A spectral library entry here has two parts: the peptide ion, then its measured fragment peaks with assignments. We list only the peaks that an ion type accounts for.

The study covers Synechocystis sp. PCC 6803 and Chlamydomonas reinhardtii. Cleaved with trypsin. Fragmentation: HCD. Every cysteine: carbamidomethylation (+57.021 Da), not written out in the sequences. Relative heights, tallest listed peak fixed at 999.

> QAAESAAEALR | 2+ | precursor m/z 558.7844
• 172.108 | 374 a2
• 200.103 | 275 b2
• 201.087 | 285 AE internal
• 359.238 | 181 y3
• 488.279 | 270 y4
• 549.778 | 779 prec-18^2
• 630.356 | 377 y6
• 717.388 | 999 y7
• 828.419 | 149 y8-18
• 846.430 | 396 y8
• 917.467 | 883 y9
• 988.496 | 201 y10
Estimated confidence: very strong